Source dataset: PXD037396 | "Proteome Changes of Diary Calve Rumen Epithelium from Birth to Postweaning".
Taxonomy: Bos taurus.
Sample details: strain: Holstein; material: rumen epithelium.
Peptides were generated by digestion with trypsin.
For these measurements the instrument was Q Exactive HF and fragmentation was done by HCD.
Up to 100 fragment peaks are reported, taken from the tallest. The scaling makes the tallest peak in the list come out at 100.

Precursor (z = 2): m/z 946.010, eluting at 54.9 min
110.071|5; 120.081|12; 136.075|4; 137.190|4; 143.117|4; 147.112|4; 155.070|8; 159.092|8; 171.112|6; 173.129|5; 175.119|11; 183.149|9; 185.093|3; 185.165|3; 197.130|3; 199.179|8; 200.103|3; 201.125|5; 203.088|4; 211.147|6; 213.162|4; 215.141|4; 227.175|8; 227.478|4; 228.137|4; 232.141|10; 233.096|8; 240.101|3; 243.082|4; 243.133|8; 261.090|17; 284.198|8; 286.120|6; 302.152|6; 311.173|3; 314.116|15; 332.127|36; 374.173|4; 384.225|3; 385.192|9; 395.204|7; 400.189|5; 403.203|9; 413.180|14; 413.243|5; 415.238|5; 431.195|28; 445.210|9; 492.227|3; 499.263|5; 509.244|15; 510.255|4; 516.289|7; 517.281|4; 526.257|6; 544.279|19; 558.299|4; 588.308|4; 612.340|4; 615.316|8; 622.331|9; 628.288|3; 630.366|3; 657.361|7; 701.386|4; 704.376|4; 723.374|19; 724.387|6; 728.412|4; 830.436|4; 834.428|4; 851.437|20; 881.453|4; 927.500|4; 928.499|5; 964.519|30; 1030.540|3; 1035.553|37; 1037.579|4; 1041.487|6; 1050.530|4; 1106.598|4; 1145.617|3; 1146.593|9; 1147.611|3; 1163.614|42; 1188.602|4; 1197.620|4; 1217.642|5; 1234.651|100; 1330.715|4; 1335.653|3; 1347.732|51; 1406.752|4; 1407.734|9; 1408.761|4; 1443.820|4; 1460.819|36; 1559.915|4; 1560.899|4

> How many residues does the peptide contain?
Peptide length = 17 residues.

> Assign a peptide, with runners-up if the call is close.
EMAVLIAQALQTINYGR, probability 99%

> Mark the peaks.
175.119 y1+; 232.141 y2+; 395.204 y3+; 509.244 y4+; 622.331 y5+; 723.374 y6+; 851.437 y7+; 964.519 y8+; 1035.553 y9+; 1163.614 y10+; 1234.651 y11+; 1347.732 y12+; 1460.819 y13+; 261.090 b2+; 332.127 b3+; 431.195 b4+; 544.279 b5+; 657.361 b6+; 927.500 b9+; 492.227 y4-NH3+; 1145.617 y10-H2O+; 1146.593 y10-NH3+; 1217.642 y11-NH3+; 1330.715 y12-NH3+; 243.082 b2-H2O+; 314.116 b3-H2O+; 413.180 b4-H2O+; 233.096 a2+; 403.203 a4+; 143.117 int AV-CO; 171.112 int AV; 199.179 int LI-CO; 200.103 int AQ; 227.175 int LI; 284.198 int AVL; 302.152 int MAV; 384.225 int IAQA; 415.238 int MAVL; 136.075 Y immonium

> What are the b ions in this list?
b2, b3, b4, b5, b6 and b9.

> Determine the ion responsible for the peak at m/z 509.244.
What appears at m/z 509.244 is y4+, namely the last 4 residues (NYGR), charge 1+.

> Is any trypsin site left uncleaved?
Count: 0.